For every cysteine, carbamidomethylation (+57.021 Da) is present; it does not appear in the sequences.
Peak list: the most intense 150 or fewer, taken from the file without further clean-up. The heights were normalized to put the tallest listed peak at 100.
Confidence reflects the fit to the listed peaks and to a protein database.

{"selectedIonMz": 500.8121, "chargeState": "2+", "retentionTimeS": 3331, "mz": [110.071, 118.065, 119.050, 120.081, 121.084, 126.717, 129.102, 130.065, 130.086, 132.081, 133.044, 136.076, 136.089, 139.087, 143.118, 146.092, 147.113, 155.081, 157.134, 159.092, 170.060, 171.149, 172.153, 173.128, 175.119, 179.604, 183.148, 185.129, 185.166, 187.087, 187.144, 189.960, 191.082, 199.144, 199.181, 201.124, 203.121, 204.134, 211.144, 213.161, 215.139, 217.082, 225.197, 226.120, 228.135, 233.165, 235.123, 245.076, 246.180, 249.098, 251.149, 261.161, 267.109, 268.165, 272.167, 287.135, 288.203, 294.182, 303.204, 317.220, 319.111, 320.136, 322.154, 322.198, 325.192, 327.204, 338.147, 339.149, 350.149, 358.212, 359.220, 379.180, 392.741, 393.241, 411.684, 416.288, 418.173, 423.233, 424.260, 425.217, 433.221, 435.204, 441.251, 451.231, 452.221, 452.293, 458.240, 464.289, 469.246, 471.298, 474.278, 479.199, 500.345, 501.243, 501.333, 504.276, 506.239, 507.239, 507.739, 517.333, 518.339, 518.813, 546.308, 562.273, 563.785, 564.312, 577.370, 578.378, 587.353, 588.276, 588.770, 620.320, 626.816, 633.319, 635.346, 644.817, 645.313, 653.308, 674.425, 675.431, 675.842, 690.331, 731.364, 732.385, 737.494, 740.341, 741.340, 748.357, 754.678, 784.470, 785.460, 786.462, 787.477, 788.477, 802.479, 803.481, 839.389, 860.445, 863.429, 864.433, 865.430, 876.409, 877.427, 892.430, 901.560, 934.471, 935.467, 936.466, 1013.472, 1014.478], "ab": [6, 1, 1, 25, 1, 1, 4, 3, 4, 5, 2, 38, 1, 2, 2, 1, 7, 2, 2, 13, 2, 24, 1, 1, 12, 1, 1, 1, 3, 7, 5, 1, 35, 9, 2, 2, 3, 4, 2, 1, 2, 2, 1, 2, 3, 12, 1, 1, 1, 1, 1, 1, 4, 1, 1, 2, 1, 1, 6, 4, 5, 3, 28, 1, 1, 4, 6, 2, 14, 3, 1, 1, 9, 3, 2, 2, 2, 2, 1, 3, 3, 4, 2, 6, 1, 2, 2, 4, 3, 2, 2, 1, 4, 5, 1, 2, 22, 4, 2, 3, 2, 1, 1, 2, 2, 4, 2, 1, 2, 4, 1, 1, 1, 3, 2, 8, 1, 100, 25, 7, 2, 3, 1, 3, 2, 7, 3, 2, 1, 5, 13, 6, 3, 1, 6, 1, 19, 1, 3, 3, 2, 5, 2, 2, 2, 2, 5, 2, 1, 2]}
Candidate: VVQPLFLGK
Estimated probability: 0.99
PTMs: none | Calculated mass: 999.6117 Da | Precursor error: -2.1 ppm | Bond coverage: 8 of 8 | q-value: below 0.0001 | Order not shown by the fragments: none
Matched peaks: imm F at 120.081 | imm F+i at 121.084 | y1-H2O at 129.102 | y1-NH3 at 130.086 | y1 at 147.113 | a2 at 171.149 | a2+i at 172.153 | b2 at 199.144 | y2 at 204.134 | y3 at 317.220 | b3 at 327.204 | internal PLF at 358.212 | b4 at 424.260 | y4 at 464.289 | internal PLFL at 471.298 | y5 at 577.370 | y5+i at 578.378 | y6 at 674.425 | y6+i at 675.431 | y7-NH3 at 785.460 | y7-NH3+i at 786.462 | y7 at 802.479 | y7+i at 803.481 | y8 at 901.560

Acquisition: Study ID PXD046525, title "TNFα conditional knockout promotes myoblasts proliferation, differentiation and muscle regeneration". Species of origin: Mus musculus. Conditions of this sample: material: primary myoblasts; genotype: floxed control (Tnf flox); time: 2 days differentiation; extract: nuclear protein fraction. Digestion protease: trypsin. Which instrument and fragmentation? Orbitrap Exploris 480 and HCD.